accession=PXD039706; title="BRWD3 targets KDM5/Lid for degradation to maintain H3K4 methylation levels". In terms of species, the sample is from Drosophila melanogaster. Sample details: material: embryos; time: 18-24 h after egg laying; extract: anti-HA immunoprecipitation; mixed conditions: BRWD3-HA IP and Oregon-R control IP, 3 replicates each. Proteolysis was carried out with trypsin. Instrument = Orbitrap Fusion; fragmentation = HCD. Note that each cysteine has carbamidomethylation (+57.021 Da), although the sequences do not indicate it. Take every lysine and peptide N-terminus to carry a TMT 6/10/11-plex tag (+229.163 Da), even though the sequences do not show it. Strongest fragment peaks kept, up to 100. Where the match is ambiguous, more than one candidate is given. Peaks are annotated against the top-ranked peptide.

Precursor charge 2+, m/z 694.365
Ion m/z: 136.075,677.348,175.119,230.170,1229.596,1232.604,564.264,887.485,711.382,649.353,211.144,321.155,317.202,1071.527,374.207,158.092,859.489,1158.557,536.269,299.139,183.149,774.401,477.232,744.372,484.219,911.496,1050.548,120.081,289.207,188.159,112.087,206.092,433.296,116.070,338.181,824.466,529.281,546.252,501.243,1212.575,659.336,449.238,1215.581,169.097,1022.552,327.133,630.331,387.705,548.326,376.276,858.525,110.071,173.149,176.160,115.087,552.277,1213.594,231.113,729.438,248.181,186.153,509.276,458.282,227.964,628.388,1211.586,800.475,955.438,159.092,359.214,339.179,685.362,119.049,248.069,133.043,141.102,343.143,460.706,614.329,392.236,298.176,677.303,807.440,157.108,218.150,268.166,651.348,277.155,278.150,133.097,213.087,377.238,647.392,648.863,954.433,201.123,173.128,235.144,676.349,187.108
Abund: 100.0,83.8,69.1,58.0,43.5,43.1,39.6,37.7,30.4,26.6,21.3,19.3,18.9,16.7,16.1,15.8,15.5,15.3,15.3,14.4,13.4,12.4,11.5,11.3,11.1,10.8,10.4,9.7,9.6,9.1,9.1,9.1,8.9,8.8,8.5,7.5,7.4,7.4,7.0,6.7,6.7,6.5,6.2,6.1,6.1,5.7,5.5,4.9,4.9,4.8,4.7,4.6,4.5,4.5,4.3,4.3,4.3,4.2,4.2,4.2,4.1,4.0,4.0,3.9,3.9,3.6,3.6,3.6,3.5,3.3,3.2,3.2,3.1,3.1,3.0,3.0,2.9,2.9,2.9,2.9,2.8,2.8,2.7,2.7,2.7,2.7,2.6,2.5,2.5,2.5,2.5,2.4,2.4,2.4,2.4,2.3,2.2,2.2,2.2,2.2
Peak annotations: y1 +R 175.119; y2 +Y 338.181; y3 +Y 501.243; y4 +L 614.329; y5 +P 711.382; y6 +L 824.466; y7 +S 911.496; y8 +C 1071.527; y8(2+) 536.269; b1 +S 317.202; b2 +C 477.232; b3 +S 564.264; b4 +L 677.348; b5 +P 774.401; b6 +L 887.485; b7 +Y 1050.548; y1-H2O 157.108; y1-NH3 158.092; y2-NH3 321.155; y3-NH3 484.219; y6-NH3 807.440; b3-H2O 546.252; b4-H2O 659.336; a1 289.207; a2 449.238; a4 649.353; a6 859.489; a7 1022.552; precursor-H2O(2+) 685.362; SL-CO internal 173.128; LP-CO internal 183.149; SL internal 201.123; LP internal 211.144; CS internal 248.069; LY internal 277.155; SLP internal 298.176; YY-CO internal 299.139; YY internal 327.133; PLY internal 374.207; immonium R-NH3 112.087; immonium C(cam) 133.043; immonium Y 136.075; tag ion 230.170
Likeliest peptide: SCSLPLYYR - 99%
Modified residues: only the fixed ones
Elemental formula: C60[13C]4H99N14[15N]O17S
Explained intensity: 69%
Bonds covered: 8 of 8
From protein: STING ER exit protein (Steep1, Q9V412)
Residues: 97-105
Protein's organism: Drosophila melanogaster
Neutral mass: 1386.715 Da
Stretches of unproven order: none